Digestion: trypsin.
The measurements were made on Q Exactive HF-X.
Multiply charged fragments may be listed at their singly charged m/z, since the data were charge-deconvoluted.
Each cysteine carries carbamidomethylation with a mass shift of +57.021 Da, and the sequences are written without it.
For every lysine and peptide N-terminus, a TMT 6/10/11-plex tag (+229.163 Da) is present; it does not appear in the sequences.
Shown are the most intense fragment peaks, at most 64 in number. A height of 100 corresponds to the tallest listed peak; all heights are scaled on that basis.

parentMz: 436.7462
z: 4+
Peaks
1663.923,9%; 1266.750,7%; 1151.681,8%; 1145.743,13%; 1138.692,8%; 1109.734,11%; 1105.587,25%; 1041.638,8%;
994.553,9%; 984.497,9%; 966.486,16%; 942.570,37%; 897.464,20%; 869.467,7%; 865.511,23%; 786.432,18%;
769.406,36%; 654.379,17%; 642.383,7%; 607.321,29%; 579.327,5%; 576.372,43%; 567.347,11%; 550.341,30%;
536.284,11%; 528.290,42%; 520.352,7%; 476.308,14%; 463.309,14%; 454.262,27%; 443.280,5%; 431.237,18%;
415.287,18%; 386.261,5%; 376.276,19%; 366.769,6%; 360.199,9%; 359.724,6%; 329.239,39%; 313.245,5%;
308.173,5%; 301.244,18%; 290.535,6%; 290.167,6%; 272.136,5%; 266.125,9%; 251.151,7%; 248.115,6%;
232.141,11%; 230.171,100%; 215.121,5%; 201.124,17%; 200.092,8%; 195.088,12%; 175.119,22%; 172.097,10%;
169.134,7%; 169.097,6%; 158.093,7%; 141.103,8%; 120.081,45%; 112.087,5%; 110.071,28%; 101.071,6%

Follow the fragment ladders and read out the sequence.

The neutral mass calculated from the precursor m/z 436.7462 and charge 4+ is 1742.956 Da.

y series, read from the C-terminus, starting from water plus a proton (19.018):
y1 376.276: +357.258 = K(+229.16)
y2 463.309: +87.033 = S
y3 550.341: +87.032 = S
Subtracting the last y ion from MH+: 1193.62 = residues not identified by this step

In the b series, reading runs from the N-terminus and begins at a proton (1.007):
b2 454.262: +453.255 = a gap (could be H + S, after taking off the terminal +229.16, in either order)
b3 567.347: +113.085 = L/I
b4 654.379: +87.032 = S
b5 769.406: +115.027 = D
b6 897.464: +128.058 = Q
b7 984.497: +87.033 = S

b 984.497 plus y 550.341 differs from the neutral mass plus two protons by 210.13 = a gap (could be L/I + P, in either order)

Together the steps give [453.255]LSDQS[210.13]SSK, with each open stretch written as its mass. I and L are not distinguished.

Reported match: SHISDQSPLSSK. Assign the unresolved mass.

The gap of 453.255 is [+229.1629]-SH, calculated 453.254.
The gap of 210.13 is PL, calculated 210.137.
The whole peptide comes to 1742.957 Da, against 1742.956 measured.

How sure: very high, 99%
Marked peaks: 101.071 = immonium Q; 110.071 = immonium H; 230.171 = cleaved tag; 376.276 = y1; 454.262 = b2; 463.309 = y2; 550.341 = y3; 567.347 = b3; 654.379 = b4; 769.406 = b5; 869.467 = a6; 897.464 = b6; 966.486 = b7-H2O; 984.497 = b7